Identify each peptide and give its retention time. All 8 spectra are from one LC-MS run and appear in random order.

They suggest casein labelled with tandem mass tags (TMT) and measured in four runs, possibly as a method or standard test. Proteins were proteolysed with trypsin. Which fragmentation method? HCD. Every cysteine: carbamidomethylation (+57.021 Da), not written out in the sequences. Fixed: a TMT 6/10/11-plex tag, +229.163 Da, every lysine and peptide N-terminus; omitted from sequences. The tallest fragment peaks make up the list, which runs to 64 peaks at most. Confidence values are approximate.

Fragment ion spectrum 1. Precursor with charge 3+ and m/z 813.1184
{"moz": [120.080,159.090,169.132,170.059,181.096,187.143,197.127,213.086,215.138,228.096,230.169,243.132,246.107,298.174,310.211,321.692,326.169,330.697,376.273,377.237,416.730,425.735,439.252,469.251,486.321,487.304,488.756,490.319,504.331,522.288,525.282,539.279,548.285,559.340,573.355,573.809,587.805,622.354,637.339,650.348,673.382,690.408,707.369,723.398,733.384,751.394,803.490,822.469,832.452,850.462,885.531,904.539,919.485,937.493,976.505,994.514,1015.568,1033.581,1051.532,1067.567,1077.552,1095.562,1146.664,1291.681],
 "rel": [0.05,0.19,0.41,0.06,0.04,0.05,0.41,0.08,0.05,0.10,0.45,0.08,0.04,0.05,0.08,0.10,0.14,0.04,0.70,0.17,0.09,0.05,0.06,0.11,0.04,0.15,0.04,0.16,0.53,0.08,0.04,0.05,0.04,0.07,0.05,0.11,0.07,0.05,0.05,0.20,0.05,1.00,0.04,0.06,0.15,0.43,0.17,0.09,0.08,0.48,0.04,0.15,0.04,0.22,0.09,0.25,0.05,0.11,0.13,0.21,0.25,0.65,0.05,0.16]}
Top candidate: FLCTVSGTPVIETIWQK [near certain]
Marked peaks: 376.273 = y1 +K, 504.331 = y2 +Q, 690.408 = y3 +W, 803.490 = y4 +I, 904.539 = y5 +T, 1033.581 = y6 +E, 1146.664 = y7 +I, 377.237 = b1 +F, 490.319 = b2 +L, 650.348 = b3 +C, 751.394 = b4 +T, 850.462 = b5 +V, 937.493 = b6 +S, 994.514 = b7 +G, 1095.562 = b8 +T, 1291.681 = b10 +PV, 486.321 = y2-18, 487.304 = y2-17, 673.382 = y3-17, 1015.568 = y6-18, 733.384 = b4-18, 832.452 = b5-18, 919.485 = b6-18, 976.505 = b7-18, 1077.552 = b8-18, 622.354 = a3, 723.398 = a4, 822.469 = a5, 1067.567 = a8, 169.132 = int. PV-28, 187.143 = int. TI-28, 197.127 = int. PV, 215.138 = int. TI, 228.096 = int. SGT-18, 243.132 = int. IE, 246.107 = int. SGT, 298.174 = int. TPV, 310.211 = int. PVI, 439.252 = int. PVIE, 120.080 = imm F, 159.090 = imm W, 230.169 = tag ion
RT: 30.7 min

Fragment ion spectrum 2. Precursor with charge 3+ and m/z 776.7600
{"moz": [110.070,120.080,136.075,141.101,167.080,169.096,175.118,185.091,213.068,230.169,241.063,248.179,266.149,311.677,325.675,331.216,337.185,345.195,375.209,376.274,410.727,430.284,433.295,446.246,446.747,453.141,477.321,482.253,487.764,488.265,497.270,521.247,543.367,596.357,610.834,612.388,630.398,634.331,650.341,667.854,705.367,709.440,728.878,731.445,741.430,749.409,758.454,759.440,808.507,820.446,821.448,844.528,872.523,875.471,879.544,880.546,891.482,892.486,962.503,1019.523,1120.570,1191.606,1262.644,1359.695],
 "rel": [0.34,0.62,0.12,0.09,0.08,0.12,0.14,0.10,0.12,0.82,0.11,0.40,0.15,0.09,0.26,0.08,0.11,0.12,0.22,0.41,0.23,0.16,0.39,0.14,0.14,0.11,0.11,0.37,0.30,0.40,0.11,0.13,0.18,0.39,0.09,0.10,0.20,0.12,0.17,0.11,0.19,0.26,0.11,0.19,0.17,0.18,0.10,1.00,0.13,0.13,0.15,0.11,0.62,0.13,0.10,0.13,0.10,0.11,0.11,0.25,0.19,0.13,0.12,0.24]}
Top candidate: TVLSELPPAATGSGLAISVCR [near certain]
Marked peaks: 175.118 = y1 +R, 521.247 = y4 +SVC, 634.331 = y5 +I, 705.367 = y6 +A, 875.471 = y8 +GL, 962.503 = y9 +S, 1019.523 = y10 +G, 1120.570 = y11 +T, 1191.606 = y12 +A, 1262.644 = y13 +A, 1359.695 = y14 +P, 728.878 = y15^2 +P, 331.216 = b1 +T, 430.284 = b2 +V, 543.367 = b3 +L, 630.398 = b4 +S, 759.440 = b5 +E, 872.523 = b6 +L, 612.388 = b4-18, 741.430 = b5-18, 731.445 = a5, 844.528 = a6, 266.149 = int. PPA, 337.185 = int. PPAA, 230.169 = tag ion
RT: 23.8 min

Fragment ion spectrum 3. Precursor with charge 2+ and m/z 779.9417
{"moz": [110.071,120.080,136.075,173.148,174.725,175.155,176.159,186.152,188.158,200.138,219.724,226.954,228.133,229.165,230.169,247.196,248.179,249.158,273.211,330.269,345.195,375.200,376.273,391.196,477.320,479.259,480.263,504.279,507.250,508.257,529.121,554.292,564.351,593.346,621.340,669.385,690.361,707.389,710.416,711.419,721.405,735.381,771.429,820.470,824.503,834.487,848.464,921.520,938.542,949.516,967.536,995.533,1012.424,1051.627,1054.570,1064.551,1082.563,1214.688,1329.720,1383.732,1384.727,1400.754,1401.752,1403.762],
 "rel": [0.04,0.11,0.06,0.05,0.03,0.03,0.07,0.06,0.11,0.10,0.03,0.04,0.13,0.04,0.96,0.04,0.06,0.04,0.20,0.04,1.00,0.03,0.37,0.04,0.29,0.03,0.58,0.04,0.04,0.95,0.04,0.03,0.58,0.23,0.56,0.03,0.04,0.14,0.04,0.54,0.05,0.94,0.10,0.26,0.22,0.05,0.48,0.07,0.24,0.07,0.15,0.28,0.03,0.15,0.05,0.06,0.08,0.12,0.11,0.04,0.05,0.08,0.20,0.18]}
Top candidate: DYINLFSTK [near certain]
Marked peaks: 376.273 = y1 +K, 477.320 = y2 +T, 564.351 = y3 +S, 711.419 = y4 +F, 824.503 = y5 +L, 938.542 = y6 +N, 1051.627 = y7 +I, 1214.688 = y8 +Y, 345.195 = b1 +D, 508.257 = b2 +Y, 621.340 = b3 +I, 735.381 = b4 +N, 848.464 = b5 +L, 995.533 = b6 +F, 1082.563 = b7 +S, 921.520 = y6-17, 1064.551 = b7-18, 480.263 = a2, 593.346 = a3, 707.389 = a4, 820.470 = a5, 967.536 = a6, 1054.570 = a7, 771.429 = precursor-17^2, 200.138 = int. IN-28, 228.133 = int. IN, 375.200 = int. NLF, 391.196 = int. YIN, 504.279 = int. YINL, 120.080 = imm F, 136.075 = imm Y, 230.169 = tag ion
RT: 23.1 min

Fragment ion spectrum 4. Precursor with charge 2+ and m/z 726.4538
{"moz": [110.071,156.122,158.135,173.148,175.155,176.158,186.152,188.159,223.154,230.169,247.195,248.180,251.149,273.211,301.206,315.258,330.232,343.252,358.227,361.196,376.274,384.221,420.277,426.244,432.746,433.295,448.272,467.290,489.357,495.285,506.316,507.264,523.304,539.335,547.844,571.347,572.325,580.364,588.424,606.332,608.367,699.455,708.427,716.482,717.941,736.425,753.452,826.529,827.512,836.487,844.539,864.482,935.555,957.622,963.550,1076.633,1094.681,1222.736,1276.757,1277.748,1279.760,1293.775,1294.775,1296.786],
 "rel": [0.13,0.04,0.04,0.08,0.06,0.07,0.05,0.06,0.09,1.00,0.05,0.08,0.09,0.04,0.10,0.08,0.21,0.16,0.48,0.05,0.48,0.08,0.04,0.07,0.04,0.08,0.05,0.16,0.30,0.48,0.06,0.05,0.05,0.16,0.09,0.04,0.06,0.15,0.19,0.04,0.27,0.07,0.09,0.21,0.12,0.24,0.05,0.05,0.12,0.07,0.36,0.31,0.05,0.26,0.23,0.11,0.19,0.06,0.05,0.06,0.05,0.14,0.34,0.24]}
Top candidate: QHLQQVLK [near certain]
Marked peaks: 376.274 = y1 +K, 489.357 = y2 +L, 588.424 = y3 +V, 716.482 = y4 +Q, 844.539 = y5 +Q, 957.622 = y6 +L, 1094.681 = y7 +H, 547.844 = y7^2, 358.227 = b1 +Q, 495.285 = b2 +H, 608.367 = b3 +L, 736.425 = b4 +Q, 864.482 = b5 +Q, 432.746 = b5^2, 963.550 = b6 +V, 1076.633 = b7 +L, 699.455 = y4-17, 827.512 = y5-17, 539.335 = y7-17^2, 330.232 = a1, 467.290 = a2, 708.427 = a4, 836.487 = a5, 935.555 = a6, 717.941 = precursor-17^2, 223.154 = int. HL-28, 251.149 = int. HL, 507.264 = int. HLQQ, 110.071 = imm H, 230.169 = tag ion
RT: 11.4 min

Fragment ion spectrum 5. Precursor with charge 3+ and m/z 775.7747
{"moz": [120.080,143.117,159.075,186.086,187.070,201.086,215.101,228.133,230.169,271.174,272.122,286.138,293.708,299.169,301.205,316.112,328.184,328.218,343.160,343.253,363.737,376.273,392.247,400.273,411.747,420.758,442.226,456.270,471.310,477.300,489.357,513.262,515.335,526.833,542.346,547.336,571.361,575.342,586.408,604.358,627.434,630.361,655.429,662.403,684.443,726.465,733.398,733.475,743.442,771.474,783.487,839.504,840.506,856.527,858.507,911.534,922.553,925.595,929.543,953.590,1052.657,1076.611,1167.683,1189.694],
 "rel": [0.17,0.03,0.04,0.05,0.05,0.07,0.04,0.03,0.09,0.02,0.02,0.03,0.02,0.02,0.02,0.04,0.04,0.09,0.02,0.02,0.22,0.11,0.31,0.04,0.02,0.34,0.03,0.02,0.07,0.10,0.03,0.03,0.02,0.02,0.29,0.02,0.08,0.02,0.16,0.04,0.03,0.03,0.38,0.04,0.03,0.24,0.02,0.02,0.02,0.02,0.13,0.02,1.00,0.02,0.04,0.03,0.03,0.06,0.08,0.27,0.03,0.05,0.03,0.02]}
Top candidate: ILDLSSAFLMGTNFPIK [near certain]
Marked peaks: 376.273 = y1 +K, 489.357 = y2 +I, 586.408 = y3 +P, 293.708 = y3^2, 733.475 = y4 +F, 343.253 = b1 +I, 571.361 = b3 +LD, 684.443 = b4 +L, 771.474 = b5 +S, 858.507 = b6 +S, 929.543 = b7 +A, 1076.611 = b8 +F, 1189.694 = b9 +L, 911.534 = b7-18, 120.080 = imm F, 230.169 = tag ion
RT: 39.5 min

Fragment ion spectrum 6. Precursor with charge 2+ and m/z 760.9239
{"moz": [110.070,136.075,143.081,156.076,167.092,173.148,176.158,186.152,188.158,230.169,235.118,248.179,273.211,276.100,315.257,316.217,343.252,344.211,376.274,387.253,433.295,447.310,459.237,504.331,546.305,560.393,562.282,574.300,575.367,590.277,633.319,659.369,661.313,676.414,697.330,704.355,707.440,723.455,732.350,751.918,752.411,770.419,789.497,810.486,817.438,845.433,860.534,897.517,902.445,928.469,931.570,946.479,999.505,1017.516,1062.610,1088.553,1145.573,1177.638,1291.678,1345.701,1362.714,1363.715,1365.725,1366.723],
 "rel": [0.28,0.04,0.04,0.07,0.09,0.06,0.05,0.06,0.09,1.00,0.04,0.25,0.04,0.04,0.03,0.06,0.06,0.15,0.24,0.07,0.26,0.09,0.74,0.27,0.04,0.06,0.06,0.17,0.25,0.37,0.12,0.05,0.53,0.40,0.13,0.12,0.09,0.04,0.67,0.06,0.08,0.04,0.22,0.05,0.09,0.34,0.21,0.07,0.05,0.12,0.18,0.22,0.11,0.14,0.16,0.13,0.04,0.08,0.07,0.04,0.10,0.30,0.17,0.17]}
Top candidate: NDMAALTAAGK [near certain]
Marked peaks: 376.274 = y1 +K, 433.295 = y2 +G, 504.331 = y3 +A, 575.367 = y4 +A, 676.414 = y5 +T, 789.497 = y6 +L, 860.534 = y7 +A, 931.570 = y8 +A, 1062.610 = y9 +M, 1177.638 = y10 +D, 344.211 = b1 +N, 459.237 = b2 +D, 590.277 = b3 +M, 661.313 = b4 +A, 732.350 = b5 +A, 845.433 = b6 +L, 946.479 = b7 +T, 1017.516 = b8 +A, 1088.553 = b9 +A, 1145.573 = b10 +G, 928.469 = b7-18, 999.505 = b8-18, 316.217 = a1, 562.282 = a3, 633.319 = a4, 704.355 = a5, 817.438 = a6, 751.918 = precursor-18^2, 752.411 = precursor-17^2, 143.081 = int. AA, 230.169 = tag ion
RT: 16.3 min

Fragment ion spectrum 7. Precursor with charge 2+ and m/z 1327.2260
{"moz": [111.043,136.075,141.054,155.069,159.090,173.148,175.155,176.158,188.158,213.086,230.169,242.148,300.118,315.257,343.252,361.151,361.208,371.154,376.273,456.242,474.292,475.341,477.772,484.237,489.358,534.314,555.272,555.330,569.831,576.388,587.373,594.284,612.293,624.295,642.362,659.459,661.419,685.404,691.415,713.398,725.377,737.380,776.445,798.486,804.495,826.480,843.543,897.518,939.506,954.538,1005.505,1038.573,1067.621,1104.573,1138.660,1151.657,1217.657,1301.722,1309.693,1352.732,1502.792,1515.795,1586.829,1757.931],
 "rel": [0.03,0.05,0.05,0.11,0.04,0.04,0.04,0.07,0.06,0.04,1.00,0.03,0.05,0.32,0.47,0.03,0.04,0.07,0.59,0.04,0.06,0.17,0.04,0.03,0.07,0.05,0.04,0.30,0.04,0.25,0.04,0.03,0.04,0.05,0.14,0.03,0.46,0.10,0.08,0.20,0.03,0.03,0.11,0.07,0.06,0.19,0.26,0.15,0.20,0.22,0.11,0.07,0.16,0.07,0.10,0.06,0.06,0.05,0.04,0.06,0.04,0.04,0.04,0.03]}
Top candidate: LPDSALAGLAYSNLVYDWVK [near certain]
Marked peaks: 376.273 = y1 +K, 475.341 = y2 +V, 661.419 = y3 +W, 776.445 = y4 +D, 939.506 = y5 +Y, 1038.573 = y6 +V, 1151.657 = y7 +L, 1352.732 = y9 +SN, 1515.795 = y10 +Y, 1586.829 = y11 +A, 343.252 = b1 +L, 555.330 = b3 +PD, 642.362 = b4 +S, 713.398 = b5 +A, 826.480 = b6 +L, 897.518 = b7 +A, 954.538 = b8 +G, 1067.621 = b9 +L, 1138.660 = b10 +A, 1301.722 = b11 +Y, 1502.792 = b13 +SN, 315.257 = a1, 685.404 = a5, 798.486 = a6, 213.086 = int. PD, 242.148 = int. LAG, 300.118 = int. PDS, 371.154 = int. PDSA, 484.237 = int. PDSAL, 555.272 = int. PDSALA, 136.075 = imm Y, 159.090 = imm W, 230.169 = tag ion
RT: 37.5 min

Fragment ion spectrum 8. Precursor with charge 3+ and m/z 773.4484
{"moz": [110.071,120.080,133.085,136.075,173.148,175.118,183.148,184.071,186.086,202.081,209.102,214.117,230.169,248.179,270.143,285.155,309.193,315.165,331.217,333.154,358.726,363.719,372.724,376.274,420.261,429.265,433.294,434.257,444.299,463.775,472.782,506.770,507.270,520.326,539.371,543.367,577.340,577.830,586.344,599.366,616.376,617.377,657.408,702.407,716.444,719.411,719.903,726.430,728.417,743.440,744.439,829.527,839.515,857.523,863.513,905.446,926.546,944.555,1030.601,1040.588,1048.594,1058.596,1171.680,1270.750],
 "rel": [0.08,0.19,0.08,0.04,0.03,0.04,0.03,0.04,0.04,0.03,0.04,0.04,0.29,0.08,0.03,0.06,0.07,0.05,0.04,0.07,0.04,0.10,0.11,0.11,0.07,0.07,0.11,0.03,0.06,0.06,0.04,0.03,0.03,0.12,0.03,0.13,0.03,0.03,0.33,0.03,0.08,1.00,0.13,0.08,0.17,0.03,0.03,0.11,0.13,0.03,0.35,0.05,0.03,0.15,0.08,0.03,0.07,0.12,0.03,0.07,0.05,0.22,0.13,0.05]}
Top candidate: TLVNSISNLVNAFVPSGK [near certain]
Marked peaks: 376.274 = y1 +K, 433.294 = y2 +G, 520.326 = y3 +S, 617.377 = y4 +P, 309.193 = y4^2, 716.444 = y5 +V, 358.726 = y5^2, 863.513 = y6 +F, 1048.594 = y8 +NA, 331.217 = b1 +T, 444.299 = b2 +L, 543.367 = b3 +V, 657.408 = b4 +N, 744.439 = b5 +S, 857.523 = b6 +I, 944.555 = b7 +S, 1058.596 = b8 +N, 1171.680 = b9 +L, 1270.750 = b10 +V, 599.366 = y4-18, 726.430 = b5-18, 839.515 = b6-18, 926.546 = b7-18, 1040.588 = b8-18, 829.527 = a6, 1030.601 = a8, 184.071 = int. NS-18, 186.086 = int. NA, 202.081 = int. NS, 214.117 = int. VN, 285.155 = int. VNA, 315.165 = int. NSI, 333.154 = int. NAF, 120.080 = imm F, 230.169 = tag ion
RT: 40.0 min